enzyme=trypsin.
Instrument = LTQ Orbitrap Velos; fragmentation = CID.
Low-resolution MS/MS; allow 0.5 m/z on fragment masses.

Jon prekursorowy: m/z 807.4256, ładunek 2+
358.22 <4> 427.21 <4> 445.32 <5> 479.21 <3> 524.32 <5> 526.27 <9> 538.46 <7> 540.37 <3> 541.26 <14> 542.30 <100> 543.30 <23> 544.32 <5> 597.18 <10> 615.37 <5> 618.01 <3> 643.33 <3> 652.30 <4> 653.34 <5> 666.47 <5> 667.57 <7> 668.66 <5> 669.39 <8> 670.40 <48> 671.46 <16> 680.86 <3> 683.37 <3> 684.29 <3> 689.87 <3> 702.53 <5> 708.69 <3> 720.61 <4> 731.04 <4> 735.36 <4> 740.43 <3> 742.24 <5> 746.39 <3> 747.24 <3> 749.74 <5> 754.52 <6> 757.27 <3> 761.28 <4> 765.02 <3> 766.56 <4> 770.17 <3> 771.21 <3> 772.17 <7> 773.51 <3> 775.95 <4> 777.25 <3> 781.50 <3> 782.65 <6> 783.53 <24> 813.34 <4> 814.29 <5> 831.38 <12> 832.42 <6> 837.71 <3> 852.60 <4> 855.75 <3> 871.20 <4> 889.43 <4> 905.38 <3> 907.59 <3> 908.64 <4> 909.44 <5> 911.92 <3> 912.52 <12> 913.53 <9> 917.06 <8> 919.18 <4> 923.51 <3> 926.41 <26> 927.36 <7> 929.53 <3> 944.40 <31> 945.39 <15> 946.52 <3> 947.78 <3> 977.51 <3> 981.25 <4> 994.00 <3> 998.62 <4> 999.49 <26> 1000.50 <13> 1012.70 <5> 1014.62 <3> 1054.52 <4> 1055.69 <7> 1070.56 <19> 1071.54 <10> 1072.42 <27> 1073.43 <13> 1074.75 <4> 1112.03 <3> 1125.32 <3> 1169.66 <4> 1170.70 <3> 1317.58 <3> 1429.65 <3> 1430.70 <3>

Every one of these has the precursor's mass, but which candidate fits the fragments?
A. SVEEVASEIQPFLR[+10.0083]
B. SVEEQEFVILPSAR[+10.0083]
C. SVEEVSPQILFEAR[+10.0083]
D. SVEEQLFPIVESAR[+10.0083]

A fits best.

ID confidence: 0.99
Peaks accounted for:
542.30 → y4
670.40 → y5
783.53 → y6
912.52 → y7
999.49 → y8
1070.56 → y9
615.37 → b6
831.38 → b8
944.40 → b9
1072.42 → b10
1429.65 → b13
524.32 → y4-H2O
653.34 → y5-NH3
526.27 → b5-H2O
597.18 → b6-H2O
684.29 → b7-H2O
813.34 → b8-H2O
926.41 → b9-H2O
1054.52 → b10-H2O
543.30 → y4 13C
671.46 → y5 13C
832.42 → b8 13C
927.36 → b9-H2O 13C
945.39 → b9 13C
1000.50 → y8 13C
1071.54 → y9 13C
1073.43 → b10 13C
1430.70 → b13 13C